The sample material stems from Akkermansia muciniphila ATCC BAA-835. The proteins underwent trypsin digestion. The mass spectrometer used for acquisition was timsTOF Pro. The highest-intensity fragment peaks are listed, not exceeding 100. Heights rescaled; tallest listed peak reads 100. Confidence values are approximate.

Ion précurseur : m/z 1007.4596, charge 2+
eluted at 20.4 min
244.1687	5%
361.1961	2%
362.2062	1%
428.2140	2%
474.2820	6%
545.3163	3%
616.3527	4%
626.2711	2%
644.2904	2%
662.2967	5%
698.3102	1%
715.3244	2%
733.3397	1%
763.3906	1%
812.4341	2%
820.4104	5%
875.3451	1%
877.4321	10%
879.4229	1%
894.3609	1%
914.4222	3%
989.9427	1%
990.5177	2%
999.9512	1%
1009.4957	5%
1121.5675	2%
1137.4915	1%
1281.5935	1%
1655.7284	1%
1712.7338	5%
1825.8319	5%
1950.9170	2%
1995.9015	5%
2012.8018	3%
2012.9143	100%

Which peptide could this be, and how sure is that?
  STIGSSEAC(+57.02)MLGGM(+15.99)AALWR (very high)

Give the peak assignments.
y2 = 361.1961, b5-H2O = 428.2140, y3 = 474.2820, y4 = 545.3163, y5 = 616.3527, b7-H2O = 644.2904, b7 = 662.2967, b8-H2O = 715.3244, b8 = 733.3397, y6 = 763.3906, y7 = 820.4104, b9-H2O = 875.3451, y8 = 877.4321, y9 = 990.5177, y10 = 1121.5675, b11 = 1137.4915, y11 = 1281.5935, y15 = 1655.7284, y16 = 1712.7338, y17 = 1825.8319